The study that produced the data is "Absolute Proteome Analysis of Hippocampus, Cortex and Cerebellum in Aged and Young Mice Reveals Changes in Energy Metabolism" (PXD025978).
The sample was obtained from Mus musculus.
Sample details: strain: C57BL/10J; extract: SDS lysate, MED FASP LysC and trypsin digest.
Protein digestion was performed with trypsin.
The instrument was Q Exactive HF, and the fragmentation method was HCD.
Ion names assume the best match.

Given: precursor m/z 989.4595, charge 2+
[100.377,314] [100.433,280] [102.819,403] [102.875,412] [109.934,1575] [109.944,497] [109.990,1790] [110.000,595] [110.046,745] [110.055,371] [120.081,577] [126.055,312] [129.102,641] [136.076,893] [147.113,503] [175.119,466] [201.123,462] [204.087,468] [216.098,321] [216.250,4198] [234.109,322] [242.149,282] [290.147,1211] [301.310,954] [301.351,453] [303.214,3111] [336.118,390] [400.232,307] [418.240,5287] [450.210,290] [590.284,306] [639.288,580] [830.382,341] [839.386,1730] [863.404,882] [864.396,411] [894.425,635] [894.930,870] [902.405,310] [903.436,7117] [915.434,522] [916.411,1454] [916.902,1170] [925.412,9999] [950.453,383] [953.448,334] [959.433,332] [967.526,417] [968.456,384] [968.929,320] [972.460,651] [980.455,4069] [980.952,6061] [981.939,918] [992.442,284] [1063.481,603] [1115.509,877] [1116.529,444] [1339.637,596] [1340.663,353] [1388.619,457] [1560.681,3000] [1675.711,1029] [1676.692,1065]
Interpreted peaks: immonium F (120.08) | y1-H2O (129.10) | immonium Y (136.08) | y1 (147.11) | y2 (303.21) | b3 (336.12) | y3-H2O (400.23) | y3 (418.24) | y5 (590.28) | b5 (639.29) | y8 (863.40) | y15-H2O^2 (894.43) | y15-NH3^2 (894.93) | y15^2 (903.44) | b7 (915.43) | b16^2 (916.41) | b8-H2O (968.46) | prec-H2O^2 (980.46) | prec-NH3^2 (980.95) | y9 (992.44) | y10 (1063.48) | b9 (1115.51) | y12 (1339.64) | b12 (1388.62) | b14 (1560.68) | b15 (1675.71)
Rank 1: GDYFRYLAEVACGDDRK
How sure: 99%
Formula: C86H128N24O28S | Monoisotopic mass: 1976.9051 Da | Error: -0.3 ppm | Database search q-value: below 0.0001 | Protein match: 14-3-3 protein theta (Ywhaq, P68254) | Position in protein: 123-139 | Organism: Mus musculus | Order not fixed by the main ion series: G1-D2, F4-R5, Y6-L7, V10-C12, G13-D14